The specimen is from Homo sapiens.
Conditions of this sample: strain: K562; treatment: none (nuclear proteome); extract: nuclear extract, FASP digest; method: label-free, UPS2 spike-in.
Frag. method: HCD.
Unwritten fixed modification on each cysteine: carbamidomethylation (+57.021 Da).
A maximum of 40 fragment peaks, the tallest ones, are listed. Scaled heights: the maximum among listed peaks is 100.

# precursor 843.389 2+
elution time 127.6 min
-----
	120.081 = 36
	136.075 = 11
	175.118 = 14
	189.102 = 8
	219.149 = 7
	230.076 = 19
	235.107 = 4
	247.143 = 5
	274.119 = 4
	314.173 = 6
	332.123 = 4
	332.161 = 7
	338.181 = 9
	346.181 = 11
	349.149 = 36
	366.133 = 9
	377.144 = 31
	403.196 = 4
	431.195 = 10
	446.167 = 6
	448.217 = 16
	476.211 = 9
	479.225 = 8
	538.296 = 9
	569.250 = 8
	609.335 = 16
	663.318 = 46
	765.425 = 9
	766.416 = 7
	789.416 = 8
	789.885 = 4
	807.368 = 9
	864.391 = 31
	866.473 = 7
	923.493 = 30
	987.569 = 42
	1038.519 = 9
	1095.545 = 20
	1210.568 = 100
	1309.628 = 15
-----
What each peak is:
1210.568: y12
120.081: imm F
349.149: a4
377.144: b4
923.493: y9
1095.545: y11
230.076: b3
448.217: a5
609.335: y5
1309.628: y13
175.118: y1
136.075: imm Y
476.211: b5
338.181: y2
538.296: y4
1038.519: y10
765.425: y7
219.149: FV-CO internal
866.473: y8
247.143: FV internal
Suggested sequence: GGDFVN(+0.98)GDGTGVASIYR
Assignment confidence: 0.99
Modifications: deamidation on N6 | Theoretical neutral mass: 1684.7693 Da | Intensity explained: 63% | Species: Homo sapiens